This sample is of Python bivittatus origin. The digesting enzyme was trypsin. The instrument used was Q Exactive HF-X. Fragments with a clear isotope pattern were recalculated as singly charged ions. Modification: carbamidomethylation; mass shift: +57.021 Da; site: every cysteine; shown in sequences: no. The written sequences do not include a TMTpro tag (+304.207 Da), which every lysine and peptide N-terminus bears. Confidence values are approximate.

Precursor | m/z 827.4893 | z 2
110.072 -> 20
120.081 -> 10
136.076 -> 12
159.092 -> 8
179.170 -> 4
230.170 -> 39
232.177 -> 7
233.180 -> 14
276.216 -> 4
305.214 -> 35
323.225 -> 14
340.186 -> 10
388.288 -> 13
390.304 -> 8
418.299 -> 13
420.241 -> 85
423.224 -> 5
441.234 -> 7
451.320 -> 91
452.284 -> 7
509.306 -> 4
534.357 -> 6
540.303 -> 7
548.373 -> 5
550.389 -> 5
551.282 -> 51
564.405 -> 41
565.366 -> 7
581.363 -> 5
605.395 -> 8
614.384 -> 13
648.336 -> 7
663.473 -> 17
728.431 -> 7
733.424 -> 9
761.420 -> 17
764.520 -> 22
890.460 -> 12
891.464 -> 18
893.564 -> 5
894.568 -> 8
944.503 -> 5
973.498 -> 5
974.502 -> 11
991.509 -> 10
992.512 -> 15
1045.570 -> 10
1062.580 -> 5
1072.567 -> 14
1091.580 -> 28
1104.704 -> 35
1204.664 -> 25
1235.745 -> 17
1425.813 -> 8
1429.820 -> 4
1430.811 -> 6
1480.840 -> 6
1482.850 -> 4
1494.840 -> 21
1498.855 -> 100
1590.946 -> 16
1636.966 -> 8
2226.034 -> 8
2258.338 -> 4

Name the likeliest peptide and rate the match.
{"DMPLETVIK": 0.99}

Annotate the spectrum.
[(451.320, "y1"), (564.405, "y2"), (663.473, "y3"), (764.520, "y4"), (893.564, "y5"), (420.241, "b1"), (551.282, "b2"), (648.336, "b3"), (761.420, "b4"), (890.460, "b5"), (991.509, "b6"), (973.498, "b6-H2O"), (1072.567, "b7-H2O"), (733.424, "a4"), (340.186, "PLE internal"), (441.234, "PLET internal"), (540.303, "PLETV internal"), (305.214, "intact tag")]

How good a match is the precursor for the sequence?
Error in ppm: -1.7 (calculated m/z 827.4907).